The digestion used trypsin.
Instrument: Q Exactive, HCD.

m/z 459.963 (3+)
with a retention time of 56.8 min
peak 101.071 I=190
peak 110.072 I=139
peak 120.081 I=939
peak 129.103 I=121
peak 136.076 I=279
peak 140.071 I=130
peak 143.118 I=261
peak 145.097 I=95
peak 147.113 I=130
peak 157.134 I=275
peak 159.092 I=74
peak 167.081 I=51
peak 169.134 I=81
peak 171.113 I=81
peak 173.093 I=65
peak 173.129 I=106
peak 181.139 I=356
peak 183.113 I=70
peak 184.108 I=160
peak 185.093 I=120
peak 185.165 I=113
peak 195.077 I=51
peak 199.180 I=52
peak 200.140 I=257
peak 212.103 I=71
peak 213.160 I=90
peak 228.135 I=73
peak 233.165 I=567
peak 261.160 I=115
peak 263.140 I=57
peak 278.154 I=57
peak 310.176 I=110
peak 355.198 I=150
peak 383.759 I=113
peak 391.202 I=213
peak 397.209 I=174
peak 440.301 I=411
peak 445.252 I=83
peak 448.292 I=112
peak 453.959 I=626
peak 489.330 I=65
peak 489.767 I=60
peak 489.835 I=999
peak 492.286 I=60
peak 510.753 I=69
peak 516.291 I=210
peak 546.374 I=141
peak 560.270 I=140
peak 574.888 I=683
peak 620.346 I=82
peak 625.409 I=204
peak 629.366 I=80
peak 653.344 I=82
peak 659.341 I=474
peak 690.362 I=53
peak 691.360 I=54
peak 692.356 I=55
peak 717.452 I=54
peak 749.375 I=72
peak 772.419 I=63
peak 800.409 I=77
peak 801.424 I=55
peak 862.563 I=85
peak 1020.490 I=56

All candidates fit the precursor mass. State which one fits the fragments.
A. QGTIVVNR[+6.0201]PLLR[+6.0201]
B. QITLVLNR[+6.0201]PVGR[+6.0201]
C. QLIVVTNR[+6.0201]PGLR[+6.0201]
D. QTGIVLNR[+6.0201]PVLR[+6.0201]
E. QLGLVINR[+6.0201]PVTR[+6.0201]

Option D: QTGIVLNR[+6.0201]PVLR[+6.0201].

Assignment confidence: very strong
Peak labels: {"181.139": "y1", "383.759": "y6^2", "440.301": "y7^2", "489.835": "y8^2", "546.374": "y9^2", "574.888": "y10^2", "625.409": "y11^2", "862.563": "y7-NH3", "212.103": "b2-H2O", "101.071": "a1", "453.959": "parent-H2O^3"}